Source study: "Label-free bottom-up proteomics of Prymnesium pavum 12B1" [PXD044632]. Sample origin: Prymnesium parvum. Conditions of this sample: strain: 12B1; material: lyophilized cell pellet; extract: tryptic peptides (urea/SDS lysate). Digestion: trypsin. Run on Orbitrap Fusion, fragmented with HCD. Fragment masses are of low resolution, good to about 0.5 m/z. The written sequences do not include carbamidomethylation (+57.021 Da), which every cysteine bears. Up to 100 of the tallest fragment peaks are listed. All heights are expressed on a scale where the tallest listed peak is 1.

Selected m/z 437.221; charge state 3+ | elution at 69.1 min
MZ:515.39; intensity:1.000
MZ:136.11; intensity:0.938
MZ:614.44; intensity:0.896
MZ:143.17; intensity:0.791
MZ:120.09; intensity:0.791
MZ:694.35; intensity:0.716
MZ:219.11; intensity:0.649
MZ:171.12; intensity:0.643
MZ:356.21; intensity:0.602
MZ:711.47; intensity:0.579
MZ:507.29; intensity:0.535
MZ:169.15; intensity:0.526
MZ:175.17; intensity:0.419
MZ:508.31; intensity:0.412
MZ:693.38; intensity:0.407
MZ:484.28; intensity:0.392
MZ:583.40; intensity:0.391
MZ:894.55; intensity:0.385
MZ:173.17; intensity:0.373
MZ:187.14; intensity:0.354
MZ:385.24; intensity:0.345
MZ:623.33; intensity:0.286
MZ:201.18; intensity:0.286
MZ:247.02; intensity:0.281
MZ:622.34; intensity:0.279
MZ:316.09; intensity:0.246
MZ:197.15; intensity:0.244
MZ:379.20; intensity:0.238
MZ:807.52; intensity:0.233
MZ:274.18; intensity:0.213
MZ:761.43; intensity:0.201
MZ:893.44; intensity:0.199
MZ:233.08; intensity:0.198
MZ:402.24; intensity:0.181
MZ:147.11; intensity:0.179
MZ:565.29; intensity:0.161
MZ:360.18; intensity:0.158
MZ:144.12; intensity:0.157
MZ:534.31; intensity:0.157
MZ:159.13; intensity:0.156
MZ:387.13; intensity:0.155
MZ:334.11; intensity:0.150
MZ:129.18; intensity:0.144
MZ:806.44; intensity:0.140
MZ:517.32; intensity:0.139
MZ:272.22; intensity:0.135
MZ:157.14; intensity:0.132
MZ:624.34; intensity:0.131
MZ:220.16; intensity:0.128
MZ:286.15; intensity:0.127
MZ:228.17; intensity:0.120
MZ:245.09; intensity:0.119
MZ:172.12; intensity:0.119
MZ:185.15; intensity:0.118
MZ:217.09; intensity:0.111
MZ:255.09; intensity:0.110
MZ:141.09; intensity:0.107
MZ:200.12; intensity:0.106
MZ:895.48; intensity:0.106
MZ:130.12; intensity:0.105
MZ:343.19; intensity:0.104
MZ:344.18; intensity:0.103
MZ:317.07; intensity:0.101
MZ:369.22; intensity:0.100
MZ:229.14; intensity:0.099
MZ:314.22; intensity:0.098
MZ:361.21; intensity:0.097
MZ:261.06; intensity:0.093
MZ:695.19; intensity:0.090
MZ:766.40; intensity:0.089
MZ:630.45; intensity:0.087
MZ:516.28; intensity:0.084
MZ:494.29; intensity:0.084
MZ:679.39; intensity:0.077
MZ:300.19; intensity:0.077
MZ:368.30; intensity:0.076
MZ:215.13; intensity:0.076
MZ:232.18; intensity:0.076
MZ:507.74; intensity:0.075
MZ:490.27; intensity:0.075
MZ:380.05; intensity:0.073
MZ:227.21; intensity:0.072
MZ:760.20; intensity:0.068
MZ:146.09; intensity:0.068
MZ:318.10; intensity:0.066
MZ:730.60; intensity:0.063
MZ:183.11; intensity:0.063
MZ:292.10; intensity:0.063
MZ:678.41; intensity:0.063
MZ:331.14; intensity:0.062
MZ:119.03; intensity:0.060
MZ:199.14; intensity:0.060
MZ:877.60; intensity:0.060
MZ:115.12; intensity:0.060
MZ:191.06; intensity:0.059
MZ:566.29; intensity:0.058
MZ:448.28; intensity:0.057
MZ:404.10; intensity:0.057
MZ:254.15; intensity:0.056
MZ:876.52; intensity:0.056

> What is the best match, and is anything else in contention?
VADMSLADFGRK [99%]

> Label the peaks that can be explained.
120.09 -> imm(F); 143.17 -> a2; 147.11 -> y1; 171.12 -> b2; 254.15 -> y4^2+; 286.15 -> b3; 300.19 -> b6-H2O^2+; 343.19 -> y3-NH3; 360.18 -> y3; 402.24 -> b8^2+; 490.27 -> y4-NH3; 507.29 -> y4; 622.34 -> y5; 693.38 -> y6; 806.44 -> y7; 893.44 -> y8

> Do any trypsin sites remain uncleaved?
1: after R11.

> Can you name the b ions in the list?
b2, b3 and b8.

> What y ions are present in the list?
y1, y3, y4, y5, y6, y7 and y8.

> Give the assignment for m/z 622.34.
m/z 622.34: y5, the last 5 residues (DFGRK), charge 1+.